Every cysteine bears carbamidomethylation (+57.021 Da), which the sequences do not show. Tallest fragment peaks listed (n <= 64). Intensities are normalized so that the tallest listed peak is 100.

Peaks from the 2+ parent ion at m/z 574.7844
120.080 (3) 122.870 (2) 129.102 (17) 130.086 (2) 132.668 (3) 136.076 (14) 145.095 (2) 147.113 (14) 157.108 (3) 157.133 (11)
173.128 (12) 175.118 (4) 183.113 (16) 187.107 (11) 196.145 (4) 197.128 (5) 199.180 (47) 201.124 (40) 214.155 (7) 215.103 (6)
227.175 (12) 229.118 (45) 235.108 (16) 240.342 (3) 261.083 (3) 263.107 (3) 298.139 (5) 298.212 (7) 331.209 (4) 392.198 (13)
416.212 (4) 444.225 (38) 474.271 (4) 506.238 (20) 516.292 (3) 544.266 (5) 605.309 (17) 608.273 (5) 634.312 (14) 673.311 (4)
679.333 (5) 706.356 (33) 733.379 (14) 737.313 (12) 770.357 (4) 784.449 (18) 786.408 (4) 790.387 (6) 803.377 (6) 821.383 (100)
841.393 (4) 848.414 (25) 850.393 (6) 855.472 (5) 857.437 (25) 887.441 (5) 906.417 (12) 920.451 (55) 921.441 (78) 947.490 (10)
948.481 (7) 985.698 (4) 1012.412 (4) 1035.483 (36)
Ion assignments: y1 +K 147.113 | y4 +GGM 392.198 | y5 +N 506.238 | y6 +V 605.309 | y7 +T 706.356 | y8 +D 821.383 | y9 +V 920.451 | y10 +D 1035.483 | b2 +LD 229.118 | b5 +VDT 544.266 | y1-H2O 129.102 | y1-NH3 130.086 | y8-H2O 803.377 | a2 201.124 | internal-DV-CO 187.107 | internal-DV 215.103
Best hit: LDVDTVNGGMK
P(correct): 99%
Theoretical neutral mass: 1147.5543 Da
Mass error: -0.1 ppm
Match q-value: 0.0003
Order not shown by the fragments: G8-M10

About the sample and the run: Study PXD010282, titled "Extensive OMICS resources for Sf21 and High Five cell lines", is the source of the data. Species in the dataset: Spodoptera frugiperda and Trichoplusia ni. Conditions of this sample: strain: High Five; material: cells; extract: tryptic peptides, high pH reversed-phase prefractionated; method: MaxQuant Andromeda peak list, HCD FTMS. Proteins were cut into peptides with trypsin. Processing: isotope clusters collapsed and converted to charge 1; other peaks left as measured.